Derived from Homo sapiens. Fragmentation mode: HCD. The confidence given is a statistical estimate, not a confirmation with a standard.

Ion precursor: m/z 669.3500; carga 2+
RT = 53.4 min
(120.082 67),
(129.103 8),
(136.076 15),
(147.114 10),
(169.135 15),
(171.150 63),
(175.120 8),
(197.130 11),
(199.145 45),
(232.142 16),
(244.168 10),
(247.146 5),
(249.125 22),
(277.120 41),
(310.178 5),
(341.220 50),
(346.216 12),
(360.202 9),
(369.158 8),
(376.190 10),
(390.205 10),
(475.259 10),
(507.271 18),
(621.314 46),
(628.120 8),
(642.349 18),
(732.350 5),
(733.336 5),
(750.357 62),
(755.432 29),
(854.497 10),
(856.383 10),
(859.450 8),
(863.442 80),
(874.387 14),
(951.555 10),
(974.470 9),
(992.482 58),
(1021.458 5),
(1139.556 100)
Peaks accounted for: 175.120 (y1); 232.142 (y2); 360.202 (y3); 507.271 (y4); 621.314 (y5); 750.357 (y6); 863.442 (y7); 992.482 (y8); 1139.556 (y9); 199.145 (b2); 346.216 (b3); 475.259 (b4); 732.350 (y6-H2O); 733.336 (y6-NH3); 974.470 (y8-H2O); 171.150 (a2); 247.146 (int. VF); 249.125 (int. FE-CO); 277.120 (int. FE); 376.190 (int. VFE); 390.205 (int. FEL); 120.082 (imm. F)
Putative peptide: VVFELENFQGR
Assignment confidence: 0.99
PTMs: none
Mass error: +5.9 ppm
Explained intensity: 74%
Bonds covered: 9 of 10
Organism: Homo sapiens
Neutral mass: 1336.685 Da